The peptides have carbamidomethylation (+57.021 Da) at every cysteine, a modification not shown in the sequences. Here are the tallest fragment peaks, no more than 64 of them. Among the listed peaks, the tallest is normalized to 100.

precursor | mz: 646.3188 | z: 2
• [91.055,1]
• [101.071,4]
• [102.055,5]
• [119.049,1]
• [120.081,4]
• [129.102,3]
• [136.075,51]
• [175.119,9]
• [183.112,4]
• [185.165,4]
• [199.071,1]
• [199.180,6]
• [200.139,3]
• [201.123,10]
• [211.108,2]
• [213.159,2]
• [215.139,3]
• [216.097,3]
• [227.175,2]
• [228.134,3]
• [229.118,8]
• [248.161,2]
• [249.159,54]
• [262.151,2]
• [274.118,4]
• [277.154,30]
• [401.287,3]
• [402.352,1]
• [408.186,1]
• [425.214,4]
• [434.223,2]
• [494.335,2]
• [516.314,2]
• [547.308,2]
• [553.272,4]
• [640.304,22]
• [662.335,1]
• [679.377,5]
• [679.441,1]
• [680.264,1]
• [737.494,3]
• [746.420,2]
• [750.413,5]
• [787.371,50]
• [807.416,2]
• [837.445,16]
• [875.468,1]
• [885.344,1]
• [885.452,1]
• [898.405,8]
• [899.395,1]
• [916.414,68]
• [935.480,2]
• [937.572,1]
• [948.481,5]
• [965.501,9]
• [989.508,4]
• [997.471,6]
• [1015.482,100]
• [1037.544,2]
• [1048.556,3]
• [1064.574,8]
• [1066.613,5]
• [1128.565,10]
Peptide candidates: {"YLVEFSQYSR": "high, 99%"}
PTMs: none
Mass error: -1.1 ppm
Intensity explained: 79%
Backbone bonds with an ion: 9 of 9
Source protein: Glycogen [starch] synthase (A0A3Q0KCW2)
Organism: Schistosoma mansoni
Neutral mass: 1290.623 Da
Residues whose order the peaks leave open: none
Assignments: {"175.119": "y1", "262.151": "y2", "425.214": "y3", "553.272": "y4", "640.304": "y5", "787.371": "y6", "916.414": "y7", "1015.482": "y8", "1128.565": "y9", "277.154": "b2", "408.186": "y3-NH3", "898.405": "y7-H2O", "899.395": "y7-NH3", "997.471": "y8-H2O", "249.159": "a2", "185.165": "internal-LV-CO", "201.123": "internal-VE-CO", "211.108": "internal-VE-H2O", "213.159": "internal-LV", "216.097": "internal-SQ", "229.118": "internal-VE", "101.071": "immonium Q", "102.055": "immonium E", "120.081": "immonium F", "136.075": "immonium Y"}

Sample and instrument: The sample was obtained from Schistosoma mansoni. The sample: material: esophageal fragment of adult worm; time: adult, 45 days after mouse infection. The digestion used trypsin. Instrument of acquisition: Q Exactive HF.